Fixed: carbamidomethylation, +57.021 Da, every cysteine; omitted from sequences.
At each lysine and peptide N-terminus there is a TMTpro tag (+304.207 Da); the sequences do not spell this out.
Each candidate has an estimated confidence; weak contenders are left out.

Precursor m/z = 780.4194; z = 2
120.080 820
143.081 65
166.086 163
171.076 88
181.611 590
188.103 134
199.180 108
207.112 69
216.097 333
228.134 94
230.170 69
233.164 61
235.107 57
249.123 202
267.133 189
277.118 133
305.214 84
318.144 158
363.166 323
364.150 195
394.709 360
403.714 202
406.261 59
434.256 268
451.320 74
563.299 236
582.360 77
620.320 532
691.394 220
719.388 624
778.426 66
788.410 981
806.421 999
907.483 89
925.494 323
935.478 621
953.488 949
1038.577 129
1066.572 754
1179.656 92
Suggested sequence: EEGVSFLINTF
Chance of being right: 0.99
Other candidates: none
PTMs: only the fixed ones; Elemental formula: C66[13C]7H111N13[15N]2O22; Precursor mass error: +2.5 ppm; Intensity explained: 82%; Cleavages seen: 10 of 10; Source protein: DNA-dependent protein kinase catalytic subunit (PRKDC, P78527); Protein positions: 1214-1224; Organism: Homo sapiens; Measured neutral mass: 1558.824 Da; Peptide ends: one end was not made by the enzyme; Order not fixed by the main ion series: none
Interpreted peaks: 806.421 (b(5)), 788.410 (b(5)-18), 953.488 (b(6)), 120.080 (Imm-F), 1066.572 (b(7)), 719.388 (b(4)), 935.478 (b(6)-18), 620.320 (b(3)), 216.097 (int NT), 363.166 (y(3)-18), 925.494 (a(6)), 434.256 (b(1)), 563.299 (b(2)), 691.394 (a(4)), 249.123 (y(2)-18), 364.150 (y(3)-17), 267.133 (y(2)), 166.086 (y(1)), 188.103 (int NT-28), 1038.577 (a(7)), 228.134 (int IN), 1179.656 (b(8)), 305.214 (tag ion), 207.112 (int SF-28), 778.426 (a(5)), 406.261 (a(1)), 235.107 (int SF)

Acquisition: Species: Homo sapiens. Sample conditions: material: Merkel cell carcinoma cells. The proteins had been digested by trypsin. Run on Orbitrap Eclipse, fragmented with HCD.